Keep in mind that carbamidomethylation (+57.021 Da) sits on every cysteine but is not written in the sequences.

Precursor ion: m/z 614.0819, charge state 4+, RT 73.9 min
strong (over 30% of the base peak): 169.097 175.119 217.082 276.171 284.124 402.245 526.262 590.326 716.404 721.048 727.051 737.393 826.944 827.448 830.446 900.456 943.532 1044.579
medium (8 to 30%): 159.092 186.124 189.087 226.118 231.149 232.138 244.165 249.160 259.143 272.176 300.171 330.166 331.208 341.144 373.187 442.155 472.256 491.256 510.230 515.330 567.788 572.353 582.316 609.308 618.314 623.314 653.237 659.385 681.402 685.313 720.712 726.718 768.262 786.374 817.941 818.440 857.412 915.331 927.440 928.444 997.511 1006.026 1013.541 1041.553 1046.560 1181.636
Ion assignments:
m/z 175.119: y1+
m/z 232.138: y2+
m/z 331.208: y3+
m/z 402.245: y4+
m/z 515.330: y5+
m/z 572.353: y6+
m/z 659.385: y7+
m/z 716.404: y8+
m/z 830.446: y9+
m/z 943.532: y10+
m/z 1044.579: y11+
m/z 1181.636: y12+
m/z 826.944: y16++
m/z 726.718: y22+++
m/z 276.171: b2+
m/z 582.316: y12-H2O++
m/z 817.941: y16-H2O++
m/z 818.440: y16-NH3++
m/z 259.143: b2-NH3+
m/z 284.124: int(PAD)
m/z 341.144: int(PADG)
m/z 373.187: int(PQF)
m/z 472.256: int(PQFV)
m/z 526.262: int(PADGGK)
m/z 727.051: y22+++ isotope
m/z 827.448: y16++ isotope
Candidate: FKPADGGKPQFVHTLNGSGLAVGR
P(correct): 99%
Modified residues: none | Formula: C110H173N33O31 | Precursor error: +0.4 ppm | Intensity explained: 46% | Protein: Serine--tRNA ligase (serS, Q5LR07) | Position in protein: 368-391 | Order not fixed by the main ion series: F1-K2, P3-K8, P9-V12

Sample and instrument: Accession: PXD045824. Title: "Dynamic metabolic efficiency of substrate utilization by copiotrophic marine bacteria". Species listed for the study: Alteromonas macleodii and Ruegeria pomeroyi DSS-3. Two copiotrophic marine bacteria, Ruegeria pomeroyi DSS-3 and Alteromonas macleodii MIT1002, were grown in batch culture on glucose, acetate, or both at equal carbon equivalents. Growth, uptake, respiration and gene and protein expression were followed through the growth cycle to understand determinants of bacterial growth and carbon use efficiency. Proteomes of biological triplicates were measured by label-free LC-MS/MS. Sample details: strain: DSS-3; material: cells; medium: glucose + acetate. Proteolysis was carried out with trypsin. MS/MS acquired on Orbitrap Fusion.